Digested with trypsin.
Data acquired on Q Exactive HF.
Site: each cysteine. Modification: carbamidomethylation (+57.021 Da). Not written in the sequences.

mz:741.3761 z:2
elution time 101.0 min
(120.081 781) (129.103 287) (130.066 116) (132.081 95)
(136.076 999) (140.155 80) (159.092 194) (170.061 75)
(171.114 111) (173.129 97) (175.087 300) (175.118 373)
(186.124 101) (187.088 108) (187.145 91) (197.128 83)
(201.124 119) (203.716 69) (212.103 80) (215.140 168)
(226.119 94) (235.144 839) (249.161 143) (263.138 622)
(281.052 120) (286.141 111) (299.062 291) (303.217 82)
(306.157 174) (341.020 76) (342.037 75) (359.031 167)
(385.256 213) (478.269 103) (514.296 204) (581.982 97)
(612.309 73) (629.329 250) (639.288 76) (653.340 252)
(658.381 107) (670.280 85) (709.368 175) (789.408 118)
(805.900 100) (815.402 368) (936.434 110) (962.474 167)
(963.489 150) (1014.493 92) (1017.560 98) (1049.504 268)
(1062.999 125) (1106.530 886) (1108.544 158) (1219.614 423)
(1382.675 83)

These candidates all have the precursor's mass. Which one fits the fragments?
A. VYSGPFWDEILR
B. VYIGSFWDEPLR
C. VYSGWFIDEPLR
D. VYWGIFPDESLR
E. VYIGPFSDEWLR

B

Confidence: 0.99
Identified fragments: {"y1": 175.118, "y3": 385.256, "y4": 514.296, "y5": 629.329, "y6": 815.402, "y7": 962.474, "y8": 1049.504, "y9": 1106.530, "y10": 1219.614, "y11": 1382.675, "b2": 263.138, "y5-17": 612.309, "a2": 235.144, "internal-IG": 171.114, "immonium F": 120.081, "immonium Y": 136.076, "immonium W": 159.092}